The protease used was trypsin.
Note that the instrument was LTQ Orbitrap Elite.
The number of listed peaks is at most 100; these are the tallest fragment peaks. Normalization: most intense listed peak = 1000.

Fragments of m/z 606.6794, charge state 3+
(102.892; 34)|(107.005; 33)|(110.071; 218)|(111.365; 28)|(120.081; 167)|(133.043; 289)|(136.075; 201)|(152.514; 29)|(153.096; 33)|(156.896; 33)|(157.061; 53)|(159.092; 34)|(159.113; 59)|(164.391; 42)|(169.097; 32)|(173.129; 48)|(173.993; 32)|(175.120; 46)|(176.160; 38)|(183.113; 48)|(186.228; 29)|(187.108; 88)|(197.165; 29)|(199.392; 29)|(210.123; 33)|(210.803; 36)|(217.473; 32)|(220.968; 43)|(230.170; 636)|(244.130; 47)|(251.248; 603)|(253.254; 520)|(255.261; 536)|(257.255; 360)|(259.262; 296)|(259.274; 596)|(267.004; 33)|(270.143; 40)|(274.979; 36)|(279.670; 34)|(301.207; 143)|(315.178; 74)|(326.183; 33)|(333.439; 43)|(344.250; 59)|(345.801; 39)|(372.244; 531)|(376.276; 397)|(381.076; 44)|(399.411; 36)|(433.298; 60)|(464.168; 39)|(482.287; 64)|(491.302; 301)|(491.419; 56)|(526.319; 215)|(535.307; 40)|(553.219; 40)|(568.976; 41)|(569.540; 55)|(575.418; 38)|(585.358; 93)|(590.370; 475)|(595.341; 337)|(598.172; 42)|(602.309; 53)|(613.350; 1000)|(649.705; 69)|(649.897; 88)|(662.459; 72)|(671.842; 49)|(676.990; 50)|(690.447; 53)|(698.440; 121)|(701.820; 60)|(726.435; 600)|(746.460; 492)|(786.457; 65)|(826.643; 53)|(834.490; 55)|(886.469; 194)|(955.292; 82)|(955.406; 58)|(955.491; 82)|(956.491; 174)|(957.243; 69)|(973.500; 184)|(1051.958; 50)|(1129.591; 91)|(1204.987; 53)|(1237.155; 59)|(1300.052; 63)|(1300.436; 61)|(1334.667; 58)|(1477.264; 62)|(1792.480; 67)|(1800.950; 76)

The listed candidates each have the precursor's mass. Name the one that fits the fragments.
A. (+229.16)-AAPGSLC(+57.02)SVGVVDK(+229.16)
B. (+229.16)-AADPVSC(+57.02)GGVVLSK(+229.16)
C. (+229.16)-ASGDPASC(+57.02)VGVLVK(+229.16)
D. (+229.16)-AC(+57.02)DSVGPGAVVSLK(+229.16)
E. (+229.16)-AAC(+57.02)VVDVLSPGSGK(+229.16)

Answer: A
How many b and y ions match? 12 for A, 3 for B, 3 for C, 2 for D and 4 for E.

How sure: confident
Marked peaks:
Imm-C(cam) 133.043
intact tag 230.170
int. SVG 244.130
b1+ 301.207
a2+ 344.250
b2+ 372.244
y1+ 376.276
y2+ 491.302
b4+ 526.319
a5+ 585.358
y3+ 590.370
b5-H2O+ 595.341
b5+ 613.350
a6+ 698.440
b6+ 726.435
y5+ 746.460
b7+ 886.469
b8-H2O+ 955.491
b8+ 973.500
b10+ 1129.591